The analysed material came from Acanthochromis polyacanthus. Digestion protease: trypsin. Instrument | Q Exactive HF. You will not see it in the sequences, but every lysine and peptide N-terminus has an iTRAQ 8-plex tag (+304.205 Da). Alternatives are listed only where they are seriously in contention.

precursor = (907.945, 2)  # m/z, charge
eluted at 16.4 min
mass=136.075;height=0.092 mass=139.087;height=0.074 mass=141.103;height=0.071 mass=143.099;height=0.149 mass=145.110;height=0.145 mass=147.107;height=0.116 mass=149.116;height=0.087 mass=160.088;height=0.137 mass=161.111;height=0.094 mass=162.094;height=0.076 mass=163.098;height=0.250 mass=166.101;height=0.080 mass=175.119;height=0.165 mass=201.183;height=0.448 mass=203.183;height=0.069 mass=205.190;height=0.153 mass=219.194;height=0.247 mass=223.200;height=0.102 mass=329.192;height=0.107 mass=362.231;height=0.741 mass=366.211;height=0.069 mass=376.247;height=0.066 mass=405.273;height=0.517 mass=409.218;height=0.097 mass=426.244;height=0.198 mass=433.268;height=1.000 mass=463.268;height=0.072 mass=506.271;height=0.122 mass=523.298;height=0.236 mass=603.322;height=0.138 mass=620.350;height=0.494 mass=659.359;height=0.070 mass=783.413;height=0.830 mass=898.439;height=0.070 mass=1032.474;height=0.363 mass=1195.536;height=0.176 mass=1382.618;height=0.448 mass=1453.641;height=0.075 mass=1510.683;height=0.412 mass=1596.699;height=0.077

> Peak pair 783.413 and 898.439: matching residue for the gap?
It works out to 115.026, which fits aspartate (D) (residue mass 115.027).

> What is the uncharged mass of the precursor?
Applying (m/z − 1.00728) × 2 yields 1813.875 Da.

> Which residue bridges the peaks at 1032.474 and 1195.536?
The gap equals 163.062 and corresponds to tyrosine (Y), which has a residue mass of 163.063.

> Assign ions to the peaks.
433.268 b2; 783.413 y7; 362.231 b1; 405.273 a2; 620.350 y6; 1382.618 y12; 1032.474 b7; 523.298 y5; 426.244 y4; 1195.536 b8; 175.119 y1; 603.322 y6-NH3; 506.271 y5-NH3; 329.192 y3; 409.218 y4-NH3; 136.075 imm Y; 1453.641 y13; 659.359 b4; 898.439 y8

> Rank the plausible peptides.
1) GAPEEEDYPPPPGR (confidence 0.99)

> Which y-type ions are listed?
y1, y3, y4, y5, y6, y7, y8, y12 and y13.